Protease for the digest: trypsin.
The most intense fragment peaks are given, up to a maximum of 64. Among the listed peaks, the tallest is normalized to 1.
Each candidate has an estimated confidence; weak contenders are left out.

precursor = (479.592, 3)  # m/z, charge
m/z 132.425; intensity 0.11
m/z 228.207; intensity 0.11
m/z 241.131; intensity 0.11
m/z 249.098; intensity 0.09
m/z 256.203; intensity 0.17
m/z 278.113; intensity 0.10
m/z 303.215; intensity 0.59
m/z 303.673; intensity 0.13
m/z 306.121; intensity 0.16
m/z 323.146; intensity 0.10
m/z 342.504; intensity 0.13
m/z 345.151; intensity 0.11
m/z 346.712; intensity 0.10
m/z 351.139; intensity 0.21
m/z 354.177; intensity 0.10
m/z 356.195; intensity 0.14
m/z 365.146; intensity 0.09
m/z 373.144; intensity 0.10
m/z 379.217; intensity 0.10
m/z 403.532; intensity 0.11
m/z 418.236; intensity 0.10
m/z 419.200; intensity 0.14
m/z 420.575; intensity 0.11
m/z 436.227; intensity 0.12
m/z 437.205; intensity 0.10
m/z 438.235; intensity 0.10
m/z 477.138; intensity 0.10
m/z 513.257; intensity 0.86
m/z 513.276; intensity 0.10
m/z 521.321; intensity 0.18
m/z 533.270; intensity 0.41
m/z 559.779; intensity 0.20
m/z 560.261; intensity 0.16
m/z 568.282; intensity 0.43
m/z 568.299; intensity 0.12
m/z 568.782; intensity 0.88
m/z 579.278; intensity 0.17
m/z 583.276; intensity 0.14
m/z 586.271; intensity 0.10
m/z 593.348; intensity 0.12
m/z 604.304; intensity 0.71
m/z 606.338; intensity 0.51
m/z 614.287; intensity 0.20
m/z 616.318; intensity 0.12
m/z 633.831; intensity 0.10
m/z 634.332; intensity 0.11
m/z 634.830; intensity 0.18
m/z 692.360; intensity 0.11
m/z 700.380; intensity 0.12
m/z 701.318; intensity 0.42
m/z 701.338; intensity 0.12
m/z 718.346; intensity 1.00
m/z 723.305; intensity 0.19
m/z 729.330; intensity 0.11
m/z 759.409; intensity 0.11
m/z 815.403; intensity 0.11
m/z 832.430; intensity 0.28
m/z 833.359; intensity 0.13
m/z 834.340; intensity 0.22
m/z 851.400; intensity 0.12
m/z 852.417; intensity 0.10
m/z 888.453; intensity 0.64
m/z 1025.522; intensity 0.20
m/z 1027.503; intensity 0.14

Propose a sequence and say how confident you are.
(cam)-LLQHGINADDKR
Chance of being right: 85%

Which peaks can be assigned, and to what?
{"256.20": "a2", "303.22": "y2", "303.67": "b5²⁺", "323.15": "internal QHG", "356.20": "internal GINA", "418.24": "y3", "513.26": "y9²⁺", "533.27": "y4", "568.28": "y10-H2O²⁺", "568.78": "y10-NH3²⁺", "604.30": "y5", "606.34": "b5", "633.83": "y11²⁺", "634.33": "y11²⁺ isotope", "701.32": "y6-NH3", "718.35": "y6", "888.45": "y8", "1025.52": "y9"}

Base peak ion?
The signal at m/z 718.346 is annotated y6: the last 6 residues (NADDKR), charge 1+.

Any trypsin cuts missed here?
1, on the C-terminal side of K11.